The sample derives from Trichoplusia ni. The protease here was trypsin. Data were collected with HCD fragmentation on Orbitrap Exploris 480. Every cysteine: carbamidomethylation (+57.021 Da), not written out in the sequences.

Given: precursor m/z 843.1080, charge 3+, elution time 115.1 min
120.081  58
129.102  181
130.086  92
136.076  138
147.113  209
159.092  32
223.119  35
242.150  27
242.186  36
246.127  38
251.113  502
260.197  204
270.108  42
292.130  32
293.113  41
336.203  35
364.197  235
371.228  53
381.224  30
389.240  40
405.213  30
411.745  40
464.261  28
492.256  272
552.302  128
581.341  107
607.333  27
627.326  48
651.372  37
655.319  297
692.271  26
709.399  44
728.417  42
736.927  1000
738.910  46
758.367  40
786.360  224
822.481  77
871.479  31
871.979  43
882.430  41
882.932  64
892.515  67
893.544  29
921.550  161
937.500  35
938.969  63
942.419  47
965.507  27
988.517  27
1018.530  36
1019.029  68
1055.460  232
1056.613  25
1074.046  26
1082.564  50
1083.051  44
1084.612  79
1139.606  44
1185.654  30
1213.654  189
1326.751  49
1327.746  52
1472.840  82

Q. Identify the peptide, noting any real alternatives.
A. (ac)-AHLQYMPGDPRLVDQLVYELK
Certainty: 99%
Next best: none found

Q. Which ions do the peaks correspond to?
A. {"y1-18": 129.102, "y1-17": 130.086, "Y immonium": 136.076, "y1": 147.113, "a2": 223.119, "internal LQ": 242.150, "y2-18": 242.186, "b2": 251.113, "y2": 260.197, "internal PGD": 270.108, "internal QY": 292.130, "internal YE": 293.113, "a3": 336.203, "b3": 364.197, "y3-18": 371.228, "y3": 389.240, "internal LQY": 405.213, "a4": 464.261, "b4": 492.256, "y4": 552.302, "internal PRLVD": 581.341, "a5": 627.326, "y5": 651.372, "b5": 655.319, "internal PRLVDQ": 709.399, "y12-17(2+)": 728.417, "y12(2+)": 736.927, "a6": 758.367, "b6": 786.360, "y15(2+)": 871.479, "y15(2+) isotope": 871.979, "b15(2+)": 882.430, "b15(2+) isotope": 882.932, "y7": 892.515, "b16(2+)": 938.969, "y17(2+)": 1018.530, "y17(2+) isotope": 1019.029, "b9": 1055.460, "y18-17(2+)": 1074.046, "y18(2+)": 1082.564, "y12": 1472.840}

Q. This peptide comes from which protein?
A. Biorientation of chromosomes in cell division protein 1-like 1 isoform X1 (LOC113494958, A0A7E5VM79), residues 2 to 22.

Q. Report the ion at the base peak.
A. m/z 736.927 corresponds to y12(2+), i.e. the last 12 residues (PRLVDQLVYELK), charge 2+.

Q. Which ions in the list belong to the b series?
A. b2, b3, b4, b5, b6, b9, b15 and b16.

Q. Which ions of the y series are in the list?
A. y1, y2, y3, y4, y5, y7, y12, y15, y17 and y18.